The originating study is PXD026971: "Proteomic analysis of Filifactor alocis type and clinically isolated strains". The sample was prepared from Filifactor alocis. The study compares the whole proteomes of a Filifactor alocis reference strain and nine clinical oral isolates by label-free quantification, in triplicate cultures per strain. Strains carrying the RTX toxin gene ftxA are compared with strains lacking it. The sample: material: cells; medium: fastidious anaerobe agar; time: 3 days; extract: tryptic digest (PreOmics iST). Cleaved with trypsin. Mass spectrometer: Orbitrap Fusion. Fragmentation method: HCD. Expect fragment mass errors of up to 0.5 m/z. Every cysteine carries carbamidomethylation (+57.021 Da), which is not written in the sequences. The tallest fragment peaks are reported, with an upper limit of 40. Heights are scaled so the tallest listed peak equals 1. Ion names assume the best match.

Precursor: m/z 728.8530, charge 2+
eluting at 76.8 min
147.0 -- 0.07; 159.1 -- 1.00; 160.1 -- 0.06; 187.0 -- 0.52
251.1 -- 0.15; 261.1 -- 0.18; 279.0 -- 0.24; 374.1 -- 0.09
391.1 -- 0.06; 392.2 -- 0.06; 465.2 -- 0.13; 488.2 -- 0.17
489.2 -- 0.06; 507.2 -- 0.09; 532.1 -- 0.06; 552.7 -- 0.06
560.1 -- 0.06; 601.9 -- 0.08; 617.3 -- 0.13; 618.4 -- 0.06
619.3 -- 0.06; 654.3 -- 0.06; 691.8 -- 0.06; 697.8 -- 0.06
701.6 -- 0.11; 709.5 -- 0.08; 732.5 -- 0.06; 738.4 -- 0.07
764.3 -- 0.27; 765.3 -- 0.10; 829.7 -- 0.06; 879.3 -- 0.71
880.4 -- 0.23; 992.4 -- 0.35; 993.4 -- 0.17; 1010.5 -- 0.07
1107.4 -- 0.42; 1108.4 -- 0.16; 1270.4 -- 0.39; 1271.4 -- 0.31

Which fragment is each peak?
mz,ion
147.0,y1
159.1,a2
187.0,b2
261.1,y2
374.1,y3
465.2,b4
488.2,y4
489.2,y4 isotope
560.1,b5-H2O
617.3,y5
618.4,y5 isotope
764.3,y6
765.3,y6 isotope
879.3,y7
880.4,y7 isotope
992.4,y8
993.4,y8 isotope
1107.4,y9
1108.4,y9 isotope
1270.4,y10
1271.4,y10 isotope

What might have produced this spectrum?
#1 SVYDIDFENLNK 99%

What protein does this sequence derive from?
Peptidase, M20/M25/M40 family (HMPREF0389_00450, D6GS93), residues 479 to 490.